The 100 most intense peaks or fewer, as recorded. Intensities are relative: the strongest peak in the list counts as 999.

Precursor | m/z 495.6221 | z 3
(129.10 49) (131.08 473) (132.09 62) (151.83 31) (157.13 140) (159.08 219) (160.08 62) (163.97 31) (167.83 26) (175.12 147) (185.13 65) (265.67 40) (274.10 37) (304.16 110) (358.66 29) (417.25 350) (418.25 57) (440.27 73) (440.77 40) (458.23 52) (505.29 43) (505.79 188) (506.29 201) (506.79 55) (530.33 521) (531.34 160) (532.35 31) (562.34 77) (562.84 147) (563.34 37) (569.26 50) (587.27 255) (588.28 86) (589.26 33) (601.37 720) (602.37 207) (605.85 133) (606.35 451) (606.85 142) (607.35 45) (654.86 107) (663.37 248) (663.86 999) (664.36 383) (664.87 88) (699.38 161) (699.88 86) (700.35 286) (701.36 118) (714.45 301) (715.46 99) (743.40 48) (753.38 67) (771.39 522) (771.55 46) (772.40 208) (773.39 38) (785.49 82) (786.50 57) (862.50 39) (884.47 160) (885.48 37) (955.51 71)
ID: KEAEELALALLER
Est. probability: 90%
Could also be: none in contention
Mods: none; Elemental formula: C65H113N17O22; Cleavages seen: 9 of 12; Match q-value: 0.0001; Source protein: Amino acid ABC transporter ATP-binding protein (C3Y92_19270, A0A4V0YRB9)
Ion assignments: 157.13 -> int(LA-CO), 175.12 -> y1, 185.13 -> int(LA), 265.67 -> y4^2, 304.16 -> y2, 417.25 -> y3, 418.25 -> y3 iso1, 458.23 -> b4, 530.33 -> y4, 531.34 -> y4 iso1, 569.26 -> b5-H2O, 587.27 -> b5, 588.28 -> b5 iso1, 601.37 -> y5, 602.37 -> y5 iso1, 605.85 -> y11-NH3^2, 700.35 -> b6, 701.36 -> b6 iso1, 714.45 -> y6, 715.46 -> y6 iso1, 743.40 -> a7, 753.38 -> b7-H2O, 771.39 -> b7, 772.40 -> b7 iso1, 785.49 -> y7, 786.50 -> y7 iso1, 884.47 -> b8, 885.48 -> b8 iso1, 955.51 -> b9

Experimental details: Sample details: material: cells; genotype: wild type; treatment: electron donor: methanol; dose: 20 mM; medium: sulfate basal medium with cobalt and vitamin B12; time: mid-exponential phase. Peptides were produced with trypsin as the protease. Setup: Orbitrap Exploris 480, HCD.